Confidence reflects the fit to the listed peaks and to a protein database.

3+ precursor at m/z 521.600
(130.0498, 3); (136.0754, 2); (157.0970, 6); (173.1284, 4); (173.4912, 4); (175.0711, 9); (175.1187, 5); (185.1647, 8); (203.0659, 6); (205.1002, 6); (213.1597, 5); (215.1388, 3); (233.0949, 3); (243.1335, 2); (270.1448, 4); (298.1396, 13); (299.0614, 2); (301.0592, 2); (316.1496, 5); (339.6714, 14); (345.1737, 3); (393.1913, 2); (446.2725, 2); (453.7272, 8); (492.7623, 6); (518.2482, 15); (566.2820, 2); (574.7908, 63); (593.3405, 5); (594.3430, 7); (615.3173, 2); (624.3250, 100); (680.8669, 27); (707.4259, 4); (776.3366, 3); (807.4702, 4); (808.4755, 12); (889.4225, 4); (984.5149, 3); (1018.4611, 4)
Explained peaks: y1 175.1187, y3 393.1913, y5^2 339.6714, y7^2 453.7272, y8^2 518.2482, y9^2 574.7908, y10^2 624.3250, y11^2 680.8669, b2 203.0659, b3 316.1496, y6-NH3 776.3366, y7-NH3 889.4225, y8-NH3 1018.4611, y9-NH3^2 566.2820, y10-H2O^2 615.3173, b3-H2O 298.1396, a2 175.0711, IV-CO internal 185.1647, IV internal 213.1597, LE-CO internal 215.1388, LE internal 243.1335
Sequences that fit:
1. DSIVLELDREMSR [0.99]
Modifications: none | Theoretical neutral mass: 1561.7770 Da | Intensity explained: 78% | Bond coverage: 8 of 12 | Taxon: Mus musculus | Observed mass: 1561.778 Da | Order taken from the database: D1-S2, L7-D8, R9-E10, M11-S12

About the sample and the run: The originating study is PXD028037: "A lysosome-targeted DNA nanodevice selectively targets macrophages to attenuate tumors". Sampled organism(s): Mus musculus. Enzyme used for proteolysis: trypsin. Spectra were acquired by HCD fragmentation; the instrument was Orbitrap Fusion Lumos.